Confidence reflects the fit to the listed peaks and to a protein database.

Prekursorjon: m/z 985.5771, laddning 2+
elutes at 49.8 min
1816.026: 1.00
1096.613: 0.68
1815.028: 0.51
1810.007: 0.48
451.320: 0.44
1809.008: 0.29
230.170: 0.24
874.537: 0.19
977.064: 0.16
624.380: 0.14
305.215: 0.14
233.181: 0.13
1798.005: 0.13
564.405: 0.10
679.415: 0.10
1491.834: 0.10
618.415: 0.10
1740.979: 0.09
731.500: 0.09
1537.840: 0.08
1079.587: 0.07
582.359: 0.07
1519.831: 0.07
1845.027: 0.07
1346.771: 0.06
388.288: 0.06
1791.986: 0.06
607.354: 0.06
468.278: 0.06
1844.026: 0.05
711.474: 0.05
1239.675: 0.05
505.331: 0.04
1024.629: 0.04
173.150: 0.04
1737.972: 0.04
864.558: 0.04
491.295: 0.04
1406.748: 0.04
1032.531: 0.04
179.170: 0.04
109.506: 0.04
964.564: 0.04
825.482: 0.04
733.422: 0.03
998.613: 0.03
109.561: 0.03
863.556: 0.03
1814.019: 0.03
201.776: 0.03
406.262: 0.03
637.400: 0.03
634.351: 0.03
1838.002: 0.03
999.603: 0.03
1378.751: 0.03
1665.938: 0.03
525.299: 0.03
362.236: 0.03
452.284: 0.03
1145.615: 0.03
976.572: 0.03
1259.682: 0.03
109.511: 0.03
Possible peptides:
1) [TMTpro]-YRPLFDYFLK[TMTpro]	99%
Formula: C85[13C]14H146N16[15N]4O21
Backbone bonds with an ion: 7 of 9
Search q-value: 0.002
From protein: Isoleucine--tRNA ligase, cytoplasmic (IARS1, P41252)
Species: Homo sapiens
Observed mass: 1969.140 Da
Explained peaks:
whole tag 305.215
y1 451.320
b1 468.278
b5^2 491.295
y2 564.405
b2-17 607.354
b2 624.380
y3 711.474
y4 874.537
b5-17 964.564
precursor-18^2 976.572
precursor-17^2 977.064
b6-17 1079.587
b6 1096.613
b7 1259.682
y8 1346.771
a8 1378.751
b8 1406.748
a9 1491.834
b9 1519.831

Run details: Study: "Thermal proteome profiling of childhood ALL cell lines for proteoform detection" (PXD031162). Sample from Homo sapiens. Thermal proteome profiling of 20 childhood B cell precursor acute lymphoblastic leukemia cell lines was used to detect functional proteoform groups from peptide melting curves and to link proteoform thermal stability to drug sensitivity. Each TMTpro 16-plex set combines eight heating temperatures (41–63 °C) of two cell lines and was deeply fractionated by HiRIEF before LC-MS/MS. Sample conditions: material: cells; health: childhood B cell precursor acute lymphoblastic leukemia; extract: soluble protein after heat treatment; fraction: 56. Digestion: trypsin. Acquired on Q Exactive HF with HCD.